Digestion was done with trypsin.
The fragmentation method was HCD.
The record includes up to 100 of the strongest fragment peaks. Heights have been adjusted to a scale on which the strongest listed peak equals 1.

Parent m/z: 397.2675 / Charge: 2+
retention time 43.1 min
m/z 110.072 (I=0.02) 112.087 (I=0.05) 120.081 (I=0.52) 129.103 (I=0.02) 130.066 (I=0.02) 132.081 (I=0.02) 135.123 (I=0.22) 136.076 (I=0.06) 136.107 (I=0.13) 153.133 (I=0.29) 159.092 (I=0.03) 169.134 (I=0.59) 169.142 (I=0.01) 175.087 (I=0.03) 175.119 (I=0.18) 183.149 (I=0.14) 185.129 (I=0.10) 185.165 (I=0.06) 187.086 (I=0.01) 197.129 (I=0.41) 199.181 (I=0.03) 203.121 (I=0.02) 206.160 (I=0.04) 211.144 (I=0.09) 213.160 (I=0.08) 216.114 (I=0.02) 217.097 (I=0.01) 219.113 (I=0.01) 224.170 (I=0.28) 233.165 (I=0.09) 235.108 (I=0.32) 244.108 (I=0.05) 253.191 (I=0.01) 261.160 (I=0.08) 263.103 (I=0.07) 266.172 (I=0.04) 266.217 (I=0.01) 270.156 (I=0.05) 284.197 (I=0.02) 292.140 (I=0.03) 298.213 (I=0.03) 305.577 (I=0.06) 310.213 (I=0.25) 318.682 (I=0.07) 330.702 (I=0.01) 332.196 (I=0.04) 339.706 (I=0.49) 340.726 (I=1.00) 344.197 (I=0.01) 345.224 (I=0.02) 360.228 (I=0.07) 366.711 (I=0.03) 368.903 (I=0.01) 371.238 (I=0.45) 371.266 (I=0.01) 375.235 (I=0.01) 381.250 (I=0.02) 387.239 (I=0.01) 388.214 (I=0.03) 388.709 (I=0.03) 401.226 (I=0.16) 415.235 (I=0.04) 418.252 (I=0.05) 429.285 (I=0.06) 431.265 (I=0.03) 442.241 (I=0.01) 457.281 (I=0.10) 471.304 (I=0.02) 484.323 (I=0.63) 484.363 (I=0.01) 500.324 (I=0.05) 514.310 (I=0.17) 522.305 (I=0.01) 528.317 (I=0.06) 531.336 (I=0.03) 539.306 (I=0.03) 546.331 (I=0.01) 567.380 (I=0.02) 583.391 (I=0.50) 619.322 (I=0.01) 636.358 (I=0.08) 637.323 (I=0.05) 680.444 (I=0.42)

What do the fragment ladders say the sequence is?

The precursor's neutral mass is 792.520 Da, given m/z 397.2675 and charge 2+.

y ladder from the C-terminus, baseline water + proton = 19.018:
y1 153.133: +134.115 = K(+6.02)
y2 224.170: +71.037 = A
y3 371.238: +147.068 = F
y4 484.323: +113.085 = L/I
y5 583.391: +99.068 = V
y6 680.444: +97.053 = P
What remains between the final y ion and the whole peptide (MH+)? 113.08 = L/I

With a proton (1.007) as the starting point, the b ladder from the N-terminus reads:
b2 211.144: +210.137 = a mass that would fit L/I + P
b3 310.213: +99.069 = V

Record: peptide LPVIFAK(+6.02), matched; mass 792.520 Da, calculated. The masses do not tell L from I, so that choice is not read from the ladders.

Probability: 0.99
Annotation: 153.133 y(1), 224.170 y(2), 371.238 y(3), 484.323 y(4), 583.391 y(5), 680.444 y(6), 340.726 y(6)^2, 211.144 b(2), 310.213 b(3), 135.123 y(1)-18, 136.107 y(1)-17, 206.160 y(2)-18, 183.149 a(2), 169.134 int PV-28, 185.165 int VI-28, 197.129 int PV, 213.160 int VI, 219.113 int FA, 233.165 int IF-28, 261.160 int IF, 332.196 int IFA, 360.228 int VIF, 431.265 int VIFA, 457.281 int PVIF, 528.317 int PVIFA, 120.081 imm F